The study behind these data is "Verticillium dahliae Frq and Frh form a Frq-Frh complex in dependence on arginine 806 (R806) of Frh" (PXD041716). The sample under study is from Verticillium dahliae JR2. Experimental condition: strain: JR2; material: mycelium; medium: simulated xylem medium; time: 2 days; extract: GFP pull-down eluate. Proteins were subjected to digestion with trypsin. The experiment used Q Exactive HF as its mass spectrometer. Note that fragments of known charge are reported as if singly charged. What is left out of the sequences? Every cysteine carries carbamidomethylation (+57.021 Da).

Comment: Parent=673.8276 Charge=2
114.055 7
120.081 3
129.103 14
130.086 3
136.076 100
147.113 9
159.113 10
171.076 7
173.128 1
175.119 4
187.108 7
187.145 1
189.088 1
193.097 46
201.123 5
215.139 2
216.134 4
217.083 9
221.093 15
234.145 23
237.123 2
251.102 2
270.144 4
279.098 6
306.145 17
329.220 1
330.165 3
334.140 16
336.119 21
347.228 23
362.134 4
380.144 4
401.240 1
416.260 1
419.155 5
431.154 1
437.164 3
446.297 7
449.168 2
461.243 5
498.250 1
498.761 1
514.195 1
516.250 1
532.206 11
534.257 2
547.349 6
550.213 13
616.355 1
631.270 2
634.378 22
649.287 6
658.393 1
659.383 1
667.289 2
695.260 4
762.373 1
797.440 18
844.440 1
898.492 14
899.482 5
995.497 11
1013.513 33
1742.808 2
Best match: [Acetyl]-AGYDTYSTVLSK
Est. probability: 99%
Modified residues: acetylation on the N-terminus
Elemental formula: C60H91N13O22
Error: +0.4 ppm
Bond coverage: 11 of 11
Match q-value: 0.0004
Precursor neutral mass: 1345.641 Da
Stretches of unproven order: none
Fragment annotation:
136.076  Y immonium
193.097  internal GY-CO
1013.513  y9
234.145  y2
347.228  y3
634.378  y6
336.119  internal GYD
797.440  y7
306.145  a3
334.140  b3
221.093  internal GY
129.103  y1-H2O
898.492  y8
550.213  b5
995.497  y9-H2O
532.206  b5-H2O
147.113  y1
217.083  internal DT
446.297  y4
171.076  b2
114.055  b1
547.349  y5
279.098  internal YD
201.123  internal TV
695.260  b6-H2O
380.144  internal YDT
362.134  internal YDT-H2O
216.134  y2-H2O
437.164  internal GYDT
130.086  y1-NH3
449.168  b4
251.102  internal YS
401.240  internal STVL
498.250  y9-H2O++
431.154  b4-H2O
173.128  internal TV-CO
329.220  y3-H2O
189.088  internal ST